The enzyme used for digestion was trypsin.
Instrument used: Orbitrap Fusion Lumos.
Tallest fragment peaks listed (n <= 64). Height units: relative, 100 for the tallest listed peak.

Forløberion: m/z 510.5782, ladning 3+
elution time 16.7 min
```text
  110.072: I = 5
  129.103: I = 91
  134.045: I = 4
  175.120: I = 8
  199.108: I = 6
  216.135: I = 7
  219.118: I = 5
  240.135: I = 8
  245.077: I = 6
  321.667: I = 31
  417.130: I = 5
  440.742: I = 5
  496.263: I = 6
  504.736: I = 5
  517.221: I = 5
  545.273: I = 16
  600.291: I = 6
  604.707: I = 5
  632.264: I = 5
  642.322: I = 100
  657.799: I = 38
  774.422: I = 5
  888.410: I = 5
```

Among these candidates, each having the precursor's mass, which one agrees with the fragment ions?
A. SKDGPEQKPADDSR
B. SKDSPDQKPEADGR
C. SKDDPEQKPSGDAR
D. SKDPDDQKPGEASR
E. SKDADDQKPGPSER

(E)
Match counts for b and y ions: 4 for A, 4 for B, 4 for C, 4 for D and 10 for E.

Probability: 99%
Peak labels: 642.32 y6, 657.80 y12(2+), 321.67 y6(2+), 545.27 y5, 175.12 y1, 216.14 b2, 600.29 y11(2+), 199.11 b2-NH3, 417.13 int. DADD, 888.41 b8, 440.74 y8-H2O(2+), 517.22 b5, 632.26 b6